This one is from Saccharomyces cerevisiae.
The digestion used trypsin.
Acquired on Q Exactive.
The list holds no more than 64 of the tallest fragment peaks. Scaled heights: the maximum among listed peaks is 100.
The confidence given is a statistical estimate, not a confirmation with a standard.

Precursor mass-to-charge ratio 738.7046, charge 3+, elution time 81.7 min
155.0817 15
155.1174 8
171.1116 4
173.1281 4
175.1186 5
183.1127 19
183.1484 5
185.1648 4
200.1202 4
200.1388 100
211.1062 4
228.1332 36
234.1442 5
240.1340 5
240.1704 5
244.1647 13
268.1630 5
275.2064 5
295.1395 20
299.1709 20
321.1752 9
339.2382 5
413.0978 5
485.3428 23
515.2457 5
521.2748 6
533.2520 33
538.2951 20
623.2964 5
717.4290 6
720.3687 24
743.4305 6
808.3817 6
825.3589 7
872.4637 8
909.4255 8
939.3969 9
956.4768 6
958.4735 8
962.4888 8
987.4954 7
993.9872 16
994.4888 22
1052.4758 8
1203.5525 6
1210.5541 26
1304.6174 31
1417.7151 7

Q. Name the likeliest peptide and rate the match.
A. NLALM[Oxidation]THITTDDEEEPIKK
P(correct): 99%
Next best: none

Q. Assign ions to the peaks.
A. a2 200.1388 | b2 228.1332 | y11 1304.6174 | y4 485.3428 | b9-NH3 994.4888 | b3 299.1709 | y17(2+) 993.9872 | y16(2+) 958.4735 | y7 872.4637 | y8 987.4954 | y12 1417.7151 | y6 743.4305 | int. PIK 339.2382 | y2 275.2064 | b2-NH3 211.1062

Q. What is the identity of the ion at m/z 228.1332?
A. The ion observed at m/z 228.1332 is b2. It represents the first 2 residues (NL), charge 1+.